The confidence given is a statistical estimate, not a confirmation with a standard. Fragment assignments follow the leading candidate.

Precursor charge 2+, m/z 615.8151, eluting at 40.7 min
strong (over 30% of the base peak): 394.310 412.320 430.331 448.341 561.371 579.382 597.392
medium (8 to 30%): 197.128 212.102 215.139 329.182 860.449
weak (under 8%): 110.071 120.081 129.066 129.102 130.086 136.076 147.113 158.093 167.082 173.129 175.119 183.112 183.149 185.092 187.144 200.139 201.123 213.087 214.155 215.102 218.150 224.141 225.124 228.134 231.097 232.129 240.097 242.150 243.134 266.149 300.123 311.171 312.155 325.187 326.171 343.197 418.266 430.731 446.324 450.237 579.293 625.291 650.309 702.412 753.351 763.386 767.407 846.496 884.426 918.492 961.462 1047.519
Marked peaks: 232.129 is y2, 329.182 is y3, 242.150 is b2, 343.197 is b3, 215.102 is y2-NH3, 311.171 is y3-H2O, 312.155 is y3-NH3, 224.141 is b2-H2O, 225.124 is b2-NH3, 325.187 is b3-H2O, 326.171 is b3-NH3, 884.426 is b8-H2O, 214.155 is a2
First choice: QITLSETEPNV [0.90]
PTMs: none
Mass error: +1.4 ppm
Intensity explained: 7%
Observed mass: 1229.616 Da
Residues the ladder does not order: Q1-I2, L4-E8, N10-V11

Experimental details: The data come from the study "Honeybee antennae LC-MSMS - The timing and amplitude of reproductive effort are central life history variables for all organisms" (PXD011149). Sample source (organism): Apis mellifera. Enzymatic digestion was performed using trypsin. Measured on Q Exactive.